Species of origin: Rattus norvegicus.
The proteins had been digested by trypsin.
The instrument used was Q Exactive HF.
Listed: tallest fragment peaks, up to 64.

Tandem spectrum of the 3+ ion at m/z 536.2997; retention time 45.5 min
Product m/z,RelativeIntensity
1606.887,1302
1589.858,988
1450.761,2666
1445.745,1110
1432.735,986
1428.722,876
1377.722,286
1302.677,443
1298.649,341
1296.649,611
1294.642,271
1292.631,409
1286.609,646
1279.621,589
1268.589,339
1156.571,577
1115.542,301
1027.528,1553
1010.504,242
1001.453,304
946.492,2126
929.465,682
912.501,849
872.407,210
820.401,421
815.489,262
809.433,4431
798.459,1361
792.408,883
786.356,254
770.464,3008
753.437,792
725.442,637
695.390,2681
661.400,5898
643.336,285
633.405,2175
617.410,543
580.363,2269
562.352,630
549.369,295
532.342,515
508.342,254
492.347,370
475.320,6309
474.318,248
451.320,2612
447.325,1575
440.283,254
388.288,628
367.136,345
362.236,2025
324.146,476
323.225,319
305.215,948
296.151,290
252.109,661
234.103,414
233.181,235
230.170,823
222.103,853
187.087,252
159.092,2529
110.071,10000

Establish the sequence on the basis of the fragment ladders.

Converting the precursor at m/z 536.2997 (3+) to neutral mass gives 1605.877 Da.

Take water plus a proton (19.018) as the start and read the y series from the C-terminus:
y1 451.320: +432.302 = K(+304.21)
y2 580.363: +129.043 = E
y3 695.390: +115.027 = possibly D
y4 809.433: +114.043 = N
y5 946.492: +137.059 = H
Intact peptide (MH+) less the final y ion: 660.39 = a stretch that the mass alone does not identify

b series | from N-terminus | start H+ (1.007):
b1 362.236: +361.229 = G with the terminal +304.21
b2 475.320: +113.084 = L/I
b3 661.400: +186.080 = W
b4 798.459: +137.059 = H
b5 912.501: +114.042 = N
b6 1027.528: +115.027 = possibly D
b7 1156.571: +129.043 = E
End of the b ladder to MH+ - H2O: 432.30 = K(+304.21)

Putting the steps together: (tmtpro)-GLWHN[gap 115.027]EK(tmtpro). This is not a full sequence. I and L are not distinguished.

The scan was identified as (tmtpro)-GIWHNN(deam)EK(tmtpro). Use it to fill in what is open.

N(deam) accounts for the 115.027 gap (calc. 115.027).
Whole peptide: calculated 1605.876 Da, measured 1605.877.

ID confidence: 0.99
Interpreted peaks:
110.07: immonium H
475.32: b2+
661.40: b3+
809.43: y4+
770.46: a4+
695.39: y3+
451.32: y1+
159.09: immonium W
580.36: y2+
633.41: a3+
946.49: y5+
362.24: b1+
447.33: a2+
1027.53: b6+
798.46: b4+
1606.89: precursor+
305.22: cleaved tag
792.41: y4-NH3+
912.50: b5+
929.47: y5-NH3+
252.11: internal-HN
562.35: y2-H2O+
1156.57: b7+
324.15: internal-WH
367.14: internal-HNN(deam)
1115.54: y6-NH3+
296.15: internal-WH-CO
1010.50: b6-NH3+